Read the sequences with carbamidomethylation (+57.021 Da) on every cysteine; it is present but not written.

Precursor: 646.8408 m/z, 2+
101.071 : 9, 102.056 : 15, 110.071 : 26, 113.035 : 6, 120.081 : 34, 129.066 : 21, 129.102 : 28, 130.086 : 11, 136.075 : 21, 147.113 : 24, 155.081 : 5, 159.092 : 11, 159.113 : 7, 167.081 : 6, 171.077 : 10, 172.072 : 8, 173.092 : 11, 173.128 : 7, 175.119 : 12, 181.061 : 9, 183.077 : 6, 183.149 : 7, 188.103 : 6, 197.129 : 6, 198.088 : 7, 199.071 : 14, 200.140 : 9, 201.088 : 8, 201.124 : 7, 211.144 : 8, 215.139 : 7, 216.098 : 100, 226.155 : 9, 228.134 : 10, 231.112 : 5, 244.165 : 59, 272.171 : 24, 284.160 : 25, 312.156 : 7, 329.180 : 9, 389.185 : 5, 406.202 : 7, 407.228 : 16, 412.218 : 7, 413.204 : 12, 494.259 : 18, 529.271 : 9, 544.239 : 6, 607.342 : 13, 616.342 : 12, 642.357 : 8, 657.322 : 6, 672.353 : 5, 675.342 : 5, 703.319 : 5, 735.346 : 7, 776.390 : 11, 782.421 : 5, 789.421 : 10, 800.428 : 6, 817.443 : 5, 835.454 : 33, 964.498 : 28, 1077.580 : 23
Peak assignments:
mz,ion
147.113,y1 +K
244.165,y2 +P
407.228,y3 +Y
494.259,y4 +S
607.342,y5 +L
835.454,y7 +S(fo)I
964.498,y8 +E
1077.580,y9 +L
216.098,b2 +TN
329.180,b3 +L
129.102,y1-18
130.086,y1-17
226.155,y2-18
817.443,y7-18
198.088,b2-18
199.071,b2-17
312.156,b3-17
188.103,a2
173.128,int. LS-28
200.140,int. NL-28
201.124,int. LS
228.134,int. NL
102.056,E immonium
136.075,Y immonium
Likeliest peptide: TNLES(fo)ILSYPK (90%)
PTMs: formylation on S5
Calculated monoisotopic mass: 1291.6660 Da
Precursor error: +0.8 ppm
Bond coverage: 8 of 10
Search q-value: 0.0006
From protein: Plasma protease C1 inhibitor (SERPING1, P05155)

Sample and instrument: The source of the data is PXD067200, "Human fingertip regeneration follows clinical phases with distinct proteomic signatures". Sample species: Homo sapiens. Protease used: trypsin. Acquisition instrument: Q Exactive HF.